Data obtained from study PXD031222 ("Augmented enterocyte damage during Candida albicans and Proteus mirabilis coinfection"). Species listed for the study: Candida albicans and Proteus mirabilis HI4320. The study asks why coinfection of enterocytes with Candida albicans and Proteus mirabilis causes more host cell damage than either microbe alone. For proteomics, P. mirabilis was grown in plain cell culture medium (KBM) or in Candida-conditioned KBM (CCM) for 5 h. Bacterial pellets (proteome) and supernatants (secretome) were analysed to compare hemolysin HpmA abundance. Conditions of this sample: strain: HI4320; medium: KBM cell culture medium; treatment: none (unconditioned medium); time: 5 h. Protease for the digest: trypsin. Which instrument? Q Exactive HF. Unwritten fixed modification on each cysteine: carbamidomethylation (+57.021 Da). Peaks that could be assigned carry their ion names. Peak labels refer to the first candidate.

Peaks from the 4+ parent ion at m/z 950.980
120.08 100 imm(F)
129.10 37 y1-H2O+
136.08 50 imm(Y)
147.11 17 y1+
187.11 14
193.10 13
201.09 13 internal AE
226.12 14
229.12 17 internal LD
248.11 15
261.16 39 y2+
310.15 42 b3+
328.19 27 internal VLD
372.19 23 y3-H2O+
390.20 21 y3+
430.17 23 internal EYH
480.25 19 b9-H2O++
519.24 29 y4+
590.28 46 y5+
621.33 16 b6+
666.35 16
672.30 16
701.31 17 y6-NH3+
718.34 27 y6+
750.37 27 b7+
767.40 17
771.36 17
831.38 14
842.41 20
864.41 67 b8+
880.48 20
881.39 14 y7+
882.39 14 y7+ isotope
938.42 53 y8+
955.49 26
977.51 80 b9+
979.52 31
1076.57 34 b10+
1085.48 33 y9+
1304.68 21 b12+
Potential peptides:
1. ATHPTLENLVLDVIALEYHEVLSSAFGYQAEENK, probable, 90%
Formula: C171H262N42O56 | Calculated mass: 3799.8945 Da | Explained intensity: 80% | Bond coverage: 16 of 33 | Protein's organism: Proteus mirabilis | Neutral mass: 3799.891 Da | Residues whose order the peaks leave open: A1-H3, P4-L6, L11-D12, V13-A25